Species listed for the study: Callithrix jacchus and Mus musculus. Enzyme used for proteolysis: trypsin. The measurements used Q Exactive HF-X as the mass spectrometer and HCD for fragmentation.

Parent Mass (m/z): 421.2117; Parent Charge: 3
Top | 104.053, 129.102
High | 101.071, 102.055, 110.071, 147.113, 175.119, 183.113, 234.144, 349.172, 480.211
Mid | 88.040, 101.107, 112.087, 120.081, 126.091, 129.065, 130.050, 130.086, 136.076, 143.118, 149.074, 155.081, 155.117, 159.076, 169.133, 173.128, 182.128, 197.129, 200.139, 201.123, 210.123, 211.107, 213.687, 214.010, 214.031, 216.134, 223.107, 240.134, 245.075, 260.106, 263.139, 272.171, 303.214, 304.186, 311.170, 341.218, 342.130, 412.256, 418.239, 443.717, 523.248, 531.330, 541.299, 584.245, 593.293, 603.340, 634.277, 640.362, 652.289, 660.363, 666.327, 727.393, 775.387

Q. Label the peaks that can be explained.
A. 88.040 (immonium D); 101.071 (a_1); 101.107 (immonium K); 102.055 (immonium E); 104.053 (immonium M); 112.087 (immonium R-NH3); 129.102 (y_1-H2O); 130.086 (y_1-NH3); 147.113 (y_1); 200.139 (a_2); 210.123 (b_2-H2O); 211.107 (b_2-NH3); 303.214 (y_2); 418.239 (y_3); 443.717 (y_7-NH3++); 531.330 (y_4); 584.245 (b_5-H2O); 660.363 (y_5); 775.387 (y_6)

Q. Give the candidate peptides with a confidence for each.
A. QVMQDELDRK [99%]

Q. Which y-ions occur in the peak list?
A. y1, y2, y3, y4, y5 and y6.

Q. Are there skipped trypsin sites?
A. 1 left uncut: after R9.

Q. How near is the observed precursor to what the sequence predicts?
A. Calc. m/z 421.2117, error 0.0 ppm.

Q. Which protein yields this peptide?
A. Unconventional myosin-Va (MYO5A, A0A8I3WWH3, Callithrix jacchus), residues 1170 to 1179.